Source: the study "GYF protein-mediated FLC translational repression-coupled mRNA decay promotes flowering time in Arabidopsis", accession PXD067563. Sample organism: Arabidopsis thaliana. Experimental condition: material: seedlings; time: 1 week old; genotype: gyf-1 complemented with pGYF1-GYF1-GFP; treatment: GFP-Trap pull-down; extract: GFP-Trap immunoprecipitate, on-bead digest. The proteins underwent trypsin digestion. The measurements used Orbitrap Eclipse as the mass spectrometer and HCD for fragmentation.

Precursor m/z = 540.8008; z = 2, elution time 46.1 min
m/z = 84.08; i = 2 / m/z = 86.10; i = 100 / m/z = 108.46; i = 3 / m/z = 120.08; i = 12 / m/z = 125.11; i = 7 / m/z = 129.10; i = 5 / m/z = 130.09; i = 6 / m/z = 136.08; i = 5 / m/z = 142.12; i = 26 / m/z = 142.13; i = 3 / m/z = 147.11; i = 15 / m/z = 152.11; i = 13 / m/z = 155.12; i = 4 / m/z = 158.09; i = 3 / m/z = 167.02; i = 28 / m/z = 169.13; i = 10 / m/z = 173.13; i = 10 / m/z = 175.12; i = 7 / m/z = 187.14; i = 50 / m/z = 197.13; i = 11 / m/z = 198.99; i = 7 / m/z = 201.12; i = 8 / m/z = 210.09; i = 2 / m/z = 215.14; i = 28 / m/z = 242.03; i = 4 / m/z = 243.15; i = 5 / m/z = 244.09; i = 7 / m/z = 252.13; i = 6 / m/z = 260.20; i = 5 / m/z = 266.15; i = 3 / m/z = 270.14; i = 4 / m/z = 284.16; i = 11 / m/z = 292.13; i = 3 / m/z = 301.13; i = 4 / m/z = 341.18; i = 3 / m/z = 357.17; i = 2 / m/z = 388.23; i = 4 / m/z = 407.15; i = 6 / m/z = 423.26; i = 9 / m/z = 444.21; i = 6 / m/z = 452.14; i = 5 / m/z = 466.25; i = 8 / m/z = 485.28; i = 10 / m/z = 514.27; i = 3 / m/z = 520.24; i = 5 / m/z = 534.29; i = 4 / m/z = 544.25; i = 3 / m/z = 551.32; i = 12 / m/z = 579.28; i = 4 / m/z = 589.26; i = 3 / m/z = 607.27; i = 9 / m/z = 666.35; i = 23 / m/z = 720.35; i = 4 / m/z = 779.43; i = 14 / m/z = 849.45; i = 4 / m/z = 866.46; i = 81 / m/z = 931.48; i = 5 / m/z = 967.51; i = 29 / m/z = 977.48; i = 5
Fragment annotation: imm(K-NH3) (84.08); imm(L/I) (86.10); y1-H2O (129.10); y1-NH3 (130.09); imm(Y) (136.08); y1 (147.11); internal SL-CO (173.13); a2 (187.14); b2-H2O (197.13); internal SL (201.12); b2 (215.14); internal DQ (244.09); y2 (260.20); b3-H2O (284.16); internal QY (292.13); internal LDQ (357.17); internal DQY (407.15); y3 (423.26); internal SLDQ (444.21); internal LDQY (520.24); y4-NH3 (534.29); y4 (551.32); y5 (666.35); y6 (779.43); y7 (866.46); y8 (967.51)
Top hit: LTSLDQYIK
ID confidence: very strong
Chemical formula: C49H81N11O16; Calculated monoisotopic mass: 1079.5863 Da; Mass error: +0.7 ppm; Intensity explained: 67%; Backbone bonds with an ion: 8 of 8; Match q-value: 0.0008